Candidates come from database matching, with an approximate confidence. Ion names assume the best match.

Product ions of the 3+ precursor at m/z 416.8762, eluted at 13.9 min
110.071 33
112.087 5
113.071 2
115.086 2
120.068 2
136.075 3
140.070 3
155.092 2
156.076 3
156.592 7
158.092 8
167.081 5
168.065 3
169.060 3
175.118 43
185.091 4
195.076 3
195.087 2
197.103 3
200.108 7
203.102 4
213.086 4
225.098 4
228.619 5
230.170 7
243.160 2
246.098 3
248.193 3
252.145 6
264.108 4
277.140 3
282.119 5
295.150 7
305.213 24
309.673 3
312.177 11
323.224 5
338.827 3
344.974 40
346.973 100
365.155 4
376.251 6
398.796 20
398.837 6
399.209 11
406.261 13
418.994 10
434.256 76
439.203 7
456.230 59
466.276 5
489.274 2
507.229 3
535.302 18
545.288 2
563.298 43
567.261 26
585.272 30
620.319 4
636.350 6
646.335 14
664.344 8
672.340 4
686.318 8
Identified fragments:
110.07,imm(H)
112.09,imm(R-17)
156.59,y2^2+
158.09,y1-17
175.12,y1
197.10,int SH-28
200.11,y3^2+
225.10,int SH
228.62,y4^2+
264.11,int GSH-18
282.12,int GSH
295.15,y2-17
305.21,tag ion
312.18,y2
399.21,y3
406.26,a1
434.26,b1
439.20,y4-17
456.23,y4
535.30,a2
545.29,b2-18
563.30,b2
567.26,y5-18
585.27,y5
636.35,a3
646.34,b3-18
664.34,b3
686.32,y6
Possible identities:
1. [TMTpro]-EETEGSHR, probability 99%
Modifications: a TMTpro tag on the N-terminus; Calculated monoisotopic mass: 1247.6067 Da; Error: +0.1 ppm; Share of listed intensity explained: 63%; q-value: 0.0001; From protein: Transcription elongation factor A protein-like 8 (Tceal8, Q9CZY2); Order not fixed by the main ion series: none

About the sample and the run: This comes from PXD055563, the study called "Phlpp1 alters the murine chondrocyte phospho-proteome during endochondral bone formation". The biological material was derived from Mus musculus. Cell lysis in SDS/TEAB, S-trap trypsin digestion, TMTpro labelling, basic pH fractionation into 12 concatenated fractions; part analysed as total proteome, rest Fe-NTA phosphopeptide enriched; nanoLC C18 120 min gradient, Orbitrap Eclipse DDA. Sample conditions: material: chondrocytes; extract: total protein (unenriched); fraction: 12. Cleaved with trypsin.